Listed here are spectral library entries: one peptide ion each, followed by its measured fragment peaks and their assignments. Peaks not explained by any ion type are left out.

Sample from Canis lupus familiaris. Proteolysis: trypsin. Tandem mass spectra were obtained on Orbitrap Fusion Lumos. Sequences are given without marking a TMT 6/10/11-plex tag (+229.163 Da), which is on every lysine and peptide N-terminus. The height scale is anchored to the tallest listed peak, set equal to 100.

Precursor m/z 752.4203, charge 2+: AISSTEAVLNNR
158.092	9	y(1)-NH3
175.119	44	y(1)
230.170	100	intact tag
272.136	22	y(2)-NH3
273.213	48	a(1)
289.163	10	y(2)
301.208	96	b(1)
386.179	21	y(3)-NH3
386.297	20	a(2)
403.205	9	y(3)
414.292	44	b(2)
499.262	8	y(4)-NH3
501.324	25	b(3)
516.290	11	y(4)
588.357	12	b(4)
615.359	9	y(5)
671.393	12	b(5)-H2O
686.395	40	y(6)
689.404	18	b(5)
790.456	7	a(6)
800.434	6	b(6)-H2O
815.440	12	y(7)
818.447	62	b(6)
861.490	7	a(7)
871.474	6	b(7)-H2O
889.483	100	b(7)
916.484	11	y(8)
988.552	53	b(8)
1003.515	36	y(9)
1090.549	78	y(10)
1101.635	15	b(9)
1203.634	51	y(11)
Estimated confidence: almost certain

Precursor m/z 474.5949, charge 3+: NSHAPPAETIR
110.071	18	imm(H)
141.102	5	internal AP-CO
158.092	4	y(1)-NH3
169.097	7	internal AP
175.119	19	y(1)
230.170	33	intact tag
284.656	21	b(3)^2
298.140	5	internal PAE
320.175	6	b(4)^2
389.251	7	y(3)
392.222	16	y(7)^2
399.185	5	internal PAET
403.250	10	a(2)
413.234	8	b(2)-H2O
431.246	40	b(2)
518.292	8	y(4)
540.309	100	a(3)
550.295	4	b(3)-H2O
568.305	30	b(3)
589.332	19	y(5)
611.349	5	a(4)
639.343	7	b(4)
686.384	76	y(6)
783.436	33	y(7)
Estimated confidence: almost certain

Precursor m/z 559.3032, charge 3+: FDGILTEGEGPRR
102.054	6	imm(E)
112.086	7	imm(R-NH3)
120.080	7	imm(F)
175.118	38	y(1)
187.071	6	internal EG
230.169	47	intact tag
231.096	5	internal TE
243.149	55	y(4)^2
377.237	7	b(1)
391.698	6	y(7)-H2O^2
400.702	6	y(7)^2
451.228	11	y(8)^2
468.265	27	y(4)-NH3
485.292	12	y(4)
492.262	30	b(2)
507.768	7	y(9)^2
549.284	72	b(3)
597.308	6	y(5)-NH3
634.372	39	a(4)
650.329	9	y(12)^2
654.327	31	y(6)-NH3
662.367	100	b(4)
671.354	53	y(6)
775.450	30	b(5)
783.370	23	y(7)-NH3
800.402	6	y(7)
858.485	9	b(6)-H2O
876.497	8	b(6)
884.416	22	y(8)-NH3
901.435	6	y(8)
997.499	9	y(9)-NH3
1005.539	6	b(7)
1014.527	5	y(9)
1062.557	8	b(8)
1184.630	49	y(11)
1191.606	8	b(9)
Estimated confidence: almost certain

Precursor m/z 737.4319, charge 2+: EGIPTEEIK
230.170	58	intact tag
259.093	2	internal EE
331.218	13	a(1)
359.213	26	b(1)
360.139	2	internal TEE
376.276	37	y(1)
388.239	4	a(2)
416.235	68	b(2)
457.194	11	internal PTEE
489.361	19	y(2)
501.324	67	a(3)
529.319	68	b(3)
570.277	5	internal PTEEI
618.403	15	y(3)
699.424	2	a(5)
727.421	5	b(5)
747.447	10	y(4)
828.467	2	a(6)
848.492	9	y(5)
856.463	8	b(6)
927.538	6	y(6)-H2O
945.546	100	y(6)
957.513	3	a(7)
985.504	15	b(7)
1058.634	4	y(7)
1098.587	7	b(8)
1115.651	11	y(8)
Estimated confidence: almost certain